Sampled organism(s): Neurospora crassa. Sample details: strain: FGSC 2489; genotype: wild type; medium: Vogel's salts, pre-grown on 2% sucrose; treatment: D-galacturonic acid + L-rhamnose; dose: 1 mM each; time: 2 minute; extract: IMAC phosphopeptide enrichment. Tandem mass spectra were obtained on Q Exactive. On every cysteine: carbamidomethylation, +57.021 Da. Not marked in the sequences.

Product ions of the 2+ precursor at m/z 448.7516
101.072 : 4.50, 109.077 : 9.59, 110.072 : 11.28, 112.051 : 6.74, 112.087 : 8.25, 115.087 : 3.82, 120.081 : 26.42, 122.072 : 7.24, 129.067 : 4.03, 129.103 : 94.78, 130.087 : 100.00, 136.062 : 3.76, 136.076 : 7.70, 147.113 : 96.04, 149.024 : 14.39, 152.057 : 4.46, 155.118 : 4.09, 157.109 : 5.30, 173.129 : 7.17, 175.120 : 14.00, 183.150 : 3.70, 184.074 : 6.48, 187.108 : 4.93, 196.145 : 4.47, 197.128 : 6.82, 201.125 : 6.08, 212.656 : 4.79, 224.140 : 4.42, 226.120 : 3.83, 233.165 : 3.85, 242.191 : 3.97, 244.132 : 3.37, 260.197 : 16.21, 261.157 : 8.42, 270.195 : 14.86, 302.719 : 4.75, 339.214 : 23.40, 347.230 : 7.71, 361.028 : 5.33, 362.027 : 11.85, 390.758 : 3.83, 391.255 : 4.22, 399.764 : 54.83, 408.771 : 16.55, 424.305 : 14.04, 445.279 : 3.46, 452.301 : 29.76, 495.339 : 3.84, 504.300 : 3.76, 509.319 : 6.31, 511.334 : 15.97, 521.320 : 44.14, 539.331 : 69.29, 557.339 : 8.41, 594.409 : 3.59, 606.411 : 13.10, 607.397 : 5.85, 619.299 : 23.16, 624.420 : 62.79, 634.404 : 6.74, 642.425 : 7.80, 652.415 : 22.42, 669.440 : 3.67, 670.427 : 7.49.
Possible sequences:
#1 RLS[+79.9663]ISIK | 0.99
Formula: C36H70N11O13P; Monoisotopic mass: 895.4892 Da; Precursor mass error: -0.6 ppm; Share of listed intensity explained: 58%; Measured neutral mass: 895.489 Da; Order not shown by the fragments: R1-L2, S3-I4
Annotation: immonium R-NH3 at 112.087, y1-H2O at 129.103, y1-NH3 at 130.087, y1 at 147.113, int IS-CO at 173.129, int IS at 201.125, a2 at 242.191, y2 at 260.197, b2 at 270.195, b3-H3PO4 at 339.214, y3 at 347.230, p-H3PO4(2+) at 399.764, b4-H3PO4 at 452.301, b5-H3PO4 at 539.331, b5-H2O at 619.299, y6-H3PO4 at 642.425, b6-H3PO4 at 652.415